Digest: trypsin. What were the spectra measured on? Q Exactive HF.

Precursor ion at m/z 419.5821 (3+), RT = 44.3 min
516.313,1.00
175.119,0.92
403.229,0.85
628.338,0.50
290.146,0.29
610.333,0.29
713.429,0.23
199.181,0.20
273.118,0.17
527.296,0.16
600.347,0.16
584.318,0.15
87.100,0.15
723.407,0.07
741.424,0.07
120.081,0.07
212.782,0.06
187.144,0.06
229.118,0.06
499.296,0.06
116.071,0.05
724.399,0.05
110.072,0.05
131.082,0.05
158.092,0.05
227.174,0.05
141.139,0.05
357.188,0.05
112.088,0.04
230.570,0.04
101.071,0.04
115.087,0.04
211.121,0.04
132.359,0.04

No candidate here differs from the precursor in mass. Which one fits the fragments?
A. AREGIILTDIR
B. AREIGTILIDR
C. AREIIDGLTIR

Answer: B, AREIGTILIDR.

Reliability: 0.99
Identified fragments: 516.31 y4 | 175.12 y1 | 403.23 y3 | 628.34 b6 | 290.15 y2 | 610.33 b6-H2O | 713.43 a7 | 199.18 internal-IL-CO | 273.12 y2-NH3 | 527.30 b5 | 600.35 a6 | 723.41 b7-H2O | 741.42 b7 | 229.12 internal-ID | 499.30 a5 | 724.40 b7-NH3 | 158.09 y1-NH3 | 227.17 internal-IL | 357.19 b3 | 112.09 imm R-NH3 | 211.12 b2-NH3